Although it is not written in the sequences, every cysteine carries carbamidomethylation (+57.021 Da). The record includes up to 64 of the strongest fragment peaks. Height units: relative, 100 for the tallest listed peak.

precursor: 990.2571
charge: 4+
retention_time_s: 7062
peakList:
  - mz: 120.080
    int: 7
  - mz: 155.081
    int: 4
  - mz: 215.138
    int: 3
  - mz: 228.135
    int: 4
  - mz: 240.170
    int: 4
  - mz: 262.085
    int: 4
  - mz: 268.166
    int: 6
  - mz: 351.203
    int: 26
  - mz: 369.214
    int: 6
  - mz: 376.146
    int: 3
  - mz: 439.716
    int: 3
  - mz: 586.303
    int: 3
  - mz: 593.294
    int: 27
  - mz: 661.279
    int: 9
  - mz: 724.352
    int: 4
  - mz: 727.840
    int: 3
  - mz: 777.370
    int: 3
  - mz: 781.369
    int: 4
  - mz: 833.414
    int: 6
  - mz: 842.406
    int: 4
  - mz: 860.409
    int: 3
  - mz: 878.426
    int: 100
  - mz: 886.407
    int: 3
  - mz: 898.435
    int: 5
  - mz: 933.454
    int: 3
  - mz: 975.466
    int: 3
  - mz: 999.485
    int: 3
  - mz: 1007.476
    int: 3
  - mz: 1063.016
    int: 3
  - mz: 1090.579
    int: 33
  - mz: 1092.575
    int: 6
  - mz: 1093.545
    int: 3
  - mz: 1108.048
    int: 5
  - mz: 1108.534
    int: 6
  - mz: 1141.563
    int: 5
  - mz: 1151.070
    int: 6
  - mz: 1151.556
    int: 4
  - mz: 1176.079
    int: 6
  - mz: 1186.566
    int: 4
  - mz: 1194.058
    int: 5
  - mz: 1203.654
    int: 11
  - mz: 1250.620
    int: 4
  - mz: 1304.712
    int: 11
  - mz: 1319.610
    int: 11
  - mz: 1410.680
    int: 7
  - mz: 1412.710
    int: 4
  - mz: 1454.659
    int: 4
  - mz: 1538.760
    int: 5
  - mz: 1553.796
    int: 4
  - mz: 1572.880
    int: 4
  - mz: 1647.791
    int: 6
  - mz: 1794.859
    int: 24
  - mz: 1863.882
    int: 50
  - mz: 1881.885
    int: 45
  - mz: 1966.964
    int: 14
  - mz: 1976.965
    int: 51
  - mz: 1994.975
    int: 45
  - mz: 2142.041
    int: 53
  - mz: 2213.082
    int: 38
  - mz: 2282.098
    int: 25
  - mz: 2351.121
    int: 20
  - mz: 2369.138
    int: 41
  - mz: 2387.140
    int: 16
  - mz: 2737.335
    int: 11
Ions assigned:
120.080 → F immonium
155.081 → int PG
215.138 → int LT
228.135 → int GGL
268.166 → int PGL
369.214 → int PGLT
439.716 → y8++
586.303 → b7
593.294 → y5
661.279 → int PSTPYD
724.352 → b15-H2O++
781.369 → y7
833.414 → b17++
860.409 → y8-H2O
878.426 → y8
1063.016 → b21-NH3++
1090.579 → y10
1141.563 → b23-H2O++
1203.654 → y11
1304.712 → y12
1647.791 → b17-H2O
1794.859 → b18
1863.882 → b19-H2O
1881.885 → b19
1976.965 → b20-H2O
1994.975 → b20
2142.041 → b21
2213.082 → b22
2282.098 → b23-H2O
2369.138 → b24-H2O
2387.140 → b24
2737.335 → b28-H2O
Rank 1: APFGGGVHGGLYHSQSIESIFASSPGLTIVIPSTPYDAK (90%)
Molecular formula: C181H273N45O55 | Intensity explained: 78% | Cleavages seen: 14 of 38 | Neutral mass: 3956.999 Da | Order taken from the database: A1-V7, H8-I17, P25-L27, V30-I31, S33-T34, P35-K39

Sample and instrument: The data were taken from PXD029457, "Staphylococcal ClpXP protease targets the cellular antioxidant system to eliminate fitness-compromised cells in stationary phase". The sample originates from Staphylococcus aureus. The protease used was trypsin. For these measurements the instrument was Orbitrap Fusion Lumos.